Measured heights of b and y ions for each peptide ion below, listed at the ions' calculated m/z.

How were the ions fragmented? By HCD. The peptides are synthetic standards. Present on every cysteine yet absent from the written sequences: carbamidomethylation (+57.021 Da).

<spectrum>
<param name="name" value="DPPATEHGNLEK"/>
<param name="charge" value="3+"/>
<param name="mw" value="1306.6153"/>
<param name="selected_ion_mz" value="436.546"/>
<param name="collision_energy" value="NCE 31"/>
<mass_to_charge>147.113 213.087 276.155 310.140 349.185 381.177 389.239 413.706 464.230 499.749 503.282 548.275 560.304 596.801 697.363 826.405 927.453 998.490</mass_to_charge>
<intensity>205 177 68 9 83 39 33 30 136 272 25 999 206 29 200 89 230 131</intensity>
<annotation>"y1" "b2" "y2" "b3" "y6²⁺" "b4" "y3" "y7²⁺" "y8²⁺" "y9²⁺" "y4" "y10²⁺" "y5" "y11²⁺" "y6" "y7" "y8" "y9"</annotation>
</spectrum>

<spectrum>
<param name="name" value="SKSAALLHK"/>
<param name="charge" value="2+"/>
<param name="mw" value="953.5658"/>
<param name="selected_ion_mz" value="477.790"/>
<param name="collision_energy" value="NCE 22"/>
<mass_to_charge>147.113 216.134 284.172 303.166 374.203 397.256 404.737 434.274 445.241 510.340 558.325 581.377 652.414 739.446 808.468</mass_to_charge>
<intensity>142 476 55 55 24 28 20 63 24 26 23 79 87 999 101</intensity>
<annotation>"y1" "b2" "y2" "b3" "b4" "y3" "b8²⁺" "y8²⁺" "b5" "y4" "b6" "y5" "y6" "y7" "b8"</annotation>
</spectrum>

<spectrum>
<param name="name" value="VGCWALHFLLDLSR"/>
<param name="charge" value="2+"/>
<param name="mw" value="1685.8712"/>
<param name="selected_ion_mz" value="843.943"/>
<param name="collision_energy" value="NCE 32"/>
<mass_to_charge>175.119 262.151 317.128 375.235 490.262 500.782 503.207 557.324 574.244 592.843 603.346 685.883 687.328 716.430 765.898 794.409 824.387 863.499 971.456 1000.557 1084.540 1113.641 1184.679 1197.624 1312.651 1370.758</mass_to_charge>
<intensity>163 88 379 515 176 153 41 39 165 60 220 129 76 352 135 235 187 646 120 999 86 461 356 55 105 84</intensity>
<annotation>"y1" "y2" "b3" "y3" "y4" "y8²⁺" "b4" "y9²⁺" "b5" "y10²⁺" "y5" "y11²⁺" "b6" "y6" "y12²⁺" "y13²⁺" "b7" "y7" "b8" "y8" "b9" "y9" "y10" "b10" "b11" "y11"</annotation>
</spectrum>

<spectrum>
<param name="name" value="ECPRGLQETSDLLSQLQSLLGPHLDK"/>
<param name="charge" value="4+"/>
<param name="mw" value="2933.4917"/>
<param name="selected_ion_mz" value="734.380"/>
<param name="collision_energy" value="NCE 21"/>
<mass_to_charge>147.113 262.140 290.081 333.682 357.174 375.224 390.224 421.203 446.766 479.268 485.724 490.282 516.963 536.248 554.311 554.658 579.764 593.000 609.336 610.854 622.011 637.278 655.693 666.357 674.883 693.820 698.707 713.340 718.399 750.362 774.941 779.441 793.878 831.483 841.398 857.907 882.480 888.996 892.525 914.449 932.512 970.441 979.557 983.036 1021.994 1047.557 1071.489 1078.536 1107.616 1111.587 1220.700</mass_to_charge>
<intensity>24 37 347 34 23 13 19 115 14 14 130 46 29 180 91 41 62 16 68 114 51 172 120 234 154 197 31 77 999 161 739 129 39 221 39 50 785 434 24 35 564 35 80 259 23 184 14 21 36 51 15</intensity>
<annotation>"y1" "y2" "b2" "y6²⁺" "b6²⁺" "y3" "y7²⁺" "b7²⁺" "y8²⁺" "y13³⁺" "b8²⁺" "y9²⁺" "y14³⁺" "b9²⁺" "y10²⁺" "y15³⁺" "b10²⁺" "y16³⁺" "y5" "y11²⁺" "y17³⁺" "b11²⁺" "y18³⁺" "y6" "y12²⁺" "b12²⁺" "y19³⁺" "b6" "y13²⁺" "b13²⁺" "y14²⁺" "y7" "b14²⁺" "y15²⁺" "b7" "b15²⁺" "y24³⁺" "y16²⁺" "y8" "b16²⁺" "y17²⁺" "b8" "y9" "y18²⁺" "b18²⁺" "y19²⁺" "b9" "b19²⁺" "y10" "y20²⁺" "y11"</annotation>
</spectrum>

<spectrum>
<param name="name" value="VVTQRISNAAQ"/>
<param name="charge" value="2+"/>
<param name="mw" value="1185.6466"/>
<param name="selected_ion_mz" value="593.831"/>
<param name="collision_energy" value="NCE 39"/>
<mass_to_charge>147.076 199.144 218.114 289.151 300.192 449.759 485.277 584.352 697.436 759.411 784.468 887.469 898.510 969.548 988.517 1040.585 1087.585</mass_to_charge>
<intensity>999 289 282 20 26 23 41 181 45 56 75 67 322 269 514 187 57</intensity>
<annotation>"y1" "b2" "y2" "y3" "b3" "b8²⁺" "b9²⁺" "b5" "b6" "y7" "b7" "y8" "b8" "b9" "y9" "b10" "y10"</annotation>
</spectrum>

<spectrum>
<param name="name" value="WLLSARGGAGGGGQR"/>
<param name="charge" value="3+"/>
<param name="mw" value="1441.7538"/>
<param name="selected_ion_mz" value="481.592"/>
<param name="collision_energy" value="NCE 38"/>
<mass_to_charge>175.119 300.171 417.220 436.726 472.244 474.242 485.267 515.760 531.263 572.302 602.300 628.845 659.322 716.343</mass_to_charge>
<intensity>452 64 39 34 87 44 18 437 105 999 41 584 77 334</intensity>
<annotation>"y1" "b2" "y4" "y10²⁺" "y11²⁺" "y5" "b10²⁺" "y12²⁺" "y6" "y13²⁺" "y7" "y14²⁺" "y8" "y9"</annotation>
</spectrum>

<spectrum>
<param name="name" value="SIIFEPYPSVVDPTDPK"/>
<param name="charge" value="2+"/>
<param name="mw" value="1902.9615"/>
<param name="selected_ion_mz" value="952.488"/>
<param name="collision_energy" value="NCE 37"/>
<mass_to_charge>147.113 201.123 244.166 314.207 359.193 460.240 461.276 527.774 557.293 609.306 672.320 771.388 870.457 957.489 1054.542 1217.605 1314.658</mass_to_charge>
<intensity>67 903 999 586 54 24 48 57 993 24 177 103 28 56 304 25 199</intensity>
<annotation>"y1" "b2" "y2" "b3" "y3" "y4" "b4" "y10²⁺" "y5" "y11²⁺" "y6" "y7" "y8" "y9" "y10" "y11" "y12"</annotation>
</spectrum>

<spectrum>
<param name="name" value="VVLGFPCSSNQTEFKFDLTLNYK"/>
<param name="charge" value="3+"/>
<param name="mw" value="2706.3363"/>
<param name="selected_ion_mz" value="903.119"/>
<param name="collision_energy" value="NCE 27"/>
<mass_to_charge>147.113 199.144 310.176 312.228 369.250 424.219 516.318 638.351 751.435 847.914 924.462 967.978 1013.530 1047.994 1096.520 1170.054 1189.567 1198.565 1255.107 1288.694 1304.641</mass_to_charge>
<intensity>14 173 11 34 73 16 77 13 26 17 21 36 26 50 999 79 17 244 169 19 21</intensity>
<annotation>"y1" "b2" "y2" "b3" "b4" "y3" "b5" "y5" "y6" "b15²⁺" "y15²⁺" "y16²⁺" "y8" "y17²⁺" "y18²⁺" "y19²⁺" "b11" "y20²⁺" "y21²⁺" "y10" "y22²⁺"</annotation>
</spectrum>